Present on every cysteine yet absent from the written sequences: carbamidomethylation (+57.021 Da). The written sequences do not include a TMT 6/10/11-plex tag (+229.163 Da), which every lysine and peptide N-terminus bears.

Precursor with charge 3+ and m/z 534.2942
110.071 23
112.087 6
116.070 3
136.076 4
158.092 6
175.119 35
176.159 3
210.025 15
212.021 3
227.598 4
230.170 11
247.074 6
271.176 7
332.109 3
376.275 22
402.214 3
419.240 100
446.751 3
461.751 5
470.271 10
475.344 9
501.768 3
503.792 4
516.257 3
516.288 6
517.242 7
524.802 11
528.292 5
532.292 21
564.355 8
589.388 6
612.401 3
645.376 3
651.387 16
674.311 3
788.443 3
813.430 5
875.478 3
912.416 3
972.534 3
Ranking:
* SSQPPSHSSTK, probability 99%
Modified residues: only the fixed ones
Molecular formula: C62[13C]8H115N17[15N]2O23
Theoretical neutral mass: 1599.8622 Da
Precursor error: -0.9 ppm
Explained intensity: 30%
Bond coverage: 7 of 10
Species: Mus musculus
Observed mass: 1599.861 Da
Residues the ladder does not order: S1-Q3, S9-T10
Matched peaks: y1 at 376.275; y3 at 564.355; y4 at 651.387; y5 at 788.443; y6 at 875.478; y7 at 972.534; b3 at 532.292; b6 at 813.430; p-H2O 3+ at 528.292; immonium H at 110.071; intact tag at 230.170

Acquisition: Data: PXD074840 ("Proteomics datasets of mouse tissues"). Derived from Mus musculus. Sample details: strain: C57BL/6N; sex: male and female mixed in TMT set. Protease: trypsin. Instrument = Orbitrap Exploris 240; fragmentation = HCD.